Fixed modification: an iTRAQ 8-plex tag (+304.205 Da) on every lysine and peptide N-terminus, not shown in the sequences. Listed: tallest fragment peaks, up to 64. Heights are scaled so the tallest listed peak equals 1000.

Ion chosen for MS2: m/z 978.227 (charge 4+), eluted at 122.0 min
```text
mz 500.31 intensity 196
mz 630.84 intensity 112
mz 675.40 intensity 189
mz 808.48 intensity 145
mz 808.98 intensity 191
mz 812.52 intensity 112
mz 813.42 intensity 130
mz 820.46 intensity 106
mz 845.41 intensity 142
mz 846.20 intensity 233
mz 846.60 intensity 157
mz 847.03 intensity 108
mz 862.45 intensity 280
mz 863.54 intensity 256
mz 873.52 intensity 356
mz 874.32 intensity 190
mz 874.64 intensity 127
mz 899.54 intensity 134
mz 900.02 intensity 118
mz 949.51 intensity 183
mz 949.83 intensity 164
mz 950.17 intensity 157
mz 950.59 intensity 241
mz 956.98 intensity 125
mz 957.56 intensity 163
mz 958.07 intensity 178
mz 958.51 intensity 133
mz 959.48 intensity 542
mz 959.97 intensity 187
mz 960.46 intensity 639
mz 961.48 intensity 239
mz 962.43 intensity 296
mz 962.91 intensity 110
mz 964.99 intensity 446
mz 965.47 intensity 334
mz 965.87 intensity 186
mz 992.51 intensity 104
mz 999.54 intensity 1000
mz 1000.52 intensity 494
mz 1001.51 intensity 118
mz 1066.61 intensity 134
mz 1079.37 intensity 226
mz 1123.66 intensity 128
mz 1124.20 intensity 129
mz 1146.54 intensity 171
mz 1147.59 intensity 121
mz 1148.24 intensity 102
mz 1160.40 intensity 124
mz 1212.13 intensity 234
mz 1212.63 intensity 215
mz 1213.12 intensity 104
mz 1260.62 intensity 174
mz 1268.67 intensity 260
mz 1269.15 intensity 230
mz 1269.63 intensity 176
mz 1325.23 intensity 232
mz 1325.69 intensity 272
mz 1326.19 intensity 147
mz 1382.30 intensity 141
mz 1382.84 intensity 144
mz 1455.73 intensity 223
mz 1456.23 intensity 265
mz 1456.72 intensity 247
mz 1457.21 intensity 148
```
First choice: ADNNFN(+0.98)KEQQNAFYEILNM(+15.99)PNLNEEQR picked at isotope +1 [30%]; ADN(+0.98)NFNKEQQN(+0.98)AFYEILNM(+15.99)PNLNEEQR [5%]; ADNN(+0.98)FNKEQQN(+0.98)AFYEILNM(+15.99)PNLNEEQR [5%]; ADNNFN(+0.98)KEQQN(+0.98)AFYEILNM(+15.99)PNLNEEQR [5%]
Observed mass: 3908.879 Da (M+1 peak)
Fragment annotation (top candidate):
m/z 999.54: y8
m/z 1000.52: y8 iso1
m/z 1268.67: b16^2+
m/z 1212.13: b15^2+
m/z 1325.23: b17^2+
m/z 1455.73: b19^2+ or y21-H2O^2+
m/z 500.31: y8^2+
m/z 675.40: y5
m/z 1260.62: y10
m/z 1146.54: y9
m/z 808.48: y13^2+
m/z 1382.30: b18^2+
m/z 956.98: b11^2+
m/z 900.02: b10^2+
m/z 630.84: y10^2+
m/z 992.51: b12^2+

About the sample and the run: The origin of the sample is Mus musculus. The study asks which proteins bind neuronal PI3K in response to astrocyte-secreted signals. Sample details: strain: Ht22; material: cells; extract: PI3K p85 immunoprecipitate; mixed channels: astrocyte conditioned media x3, cell-free media x3, blocking-peptide negative control. The peptides result from digestion with trypsin. Instrument = Orbitrap Fusion; fragmentation = CID. Fragment masses are of low resolution, good to about 0.5 m/z.